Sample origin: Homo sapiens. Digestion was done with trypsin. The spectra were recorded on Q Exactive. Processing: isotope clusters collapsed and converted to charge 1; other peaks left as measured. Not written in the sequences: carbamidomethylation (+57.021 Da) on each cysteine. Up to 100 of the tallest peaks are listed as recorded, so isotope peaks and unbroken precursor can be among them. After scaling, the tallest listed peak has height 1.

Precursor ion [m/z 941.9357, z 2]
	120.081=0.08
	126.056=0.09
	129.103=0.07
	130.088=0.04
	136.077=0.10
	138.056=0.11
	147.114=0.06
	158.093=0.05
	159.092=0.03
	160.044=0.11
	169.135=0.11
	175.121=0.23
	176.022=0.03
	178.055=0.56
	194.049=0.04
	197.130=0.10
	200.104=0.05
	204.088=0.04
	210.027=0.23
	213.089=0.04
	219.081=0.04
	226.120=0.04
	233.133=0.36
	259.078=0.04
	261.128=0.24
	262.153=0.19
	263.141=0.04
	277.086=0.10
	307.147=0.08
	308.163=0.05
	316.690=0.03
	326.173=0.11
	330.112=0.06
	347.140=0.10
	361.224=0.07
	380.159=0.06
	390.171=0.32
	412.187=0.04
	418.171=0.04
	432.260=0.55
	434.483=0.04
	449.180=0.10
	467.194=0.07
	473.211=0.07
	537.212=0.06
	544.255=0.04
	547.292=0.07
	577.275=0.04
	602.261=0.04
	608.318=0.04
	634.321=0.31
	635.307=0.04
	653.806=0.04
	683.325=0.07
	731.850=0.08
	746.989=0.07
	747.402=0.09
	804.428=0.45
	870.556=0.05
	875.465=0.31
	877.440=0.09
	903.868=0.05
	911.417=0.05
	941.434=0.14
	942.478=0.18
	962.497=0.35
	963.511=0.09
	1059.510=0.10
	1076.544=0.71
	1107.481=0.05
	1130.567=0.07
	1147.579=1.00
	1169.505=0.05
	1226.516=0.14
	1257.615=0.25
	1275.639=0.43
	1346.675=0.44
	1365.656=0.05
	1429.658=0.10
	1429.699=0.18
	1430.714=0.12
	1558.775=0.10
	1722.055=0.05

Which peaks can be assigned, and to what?
1147.58 → y12
1076.54 → y11
432.26 → y4
804.43 → y8
1346.68 → y14
1275.64 → y13
233.13 → a2
962.50 → y10
390.17 → b3
634.32 → y6
875.47 → y9
261.13 → b2
175.12 → y1
262.15 → y2
326.17 → b3-CH4SO
347.14 → int(M(ox)AQ)
1059.51 → y11-NH3
197.13 → b2-CH4SO
277.09 → int(EM(ox))
747.40 → y7
547.29 → y5
361.22 → y3
473.21 → b4-CH4SO
537.21 → b4
200.10 → int(AQ)
158.09 → y1-NH3
219.08 → int(M(ox)A)
259.08 → int(EM(ox)-H2O)

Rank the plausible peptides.
- M(ox)LEM(ox)AQANSAGISDAVSR [confident, 99%]

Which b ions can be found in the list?
b2, b3 and b4.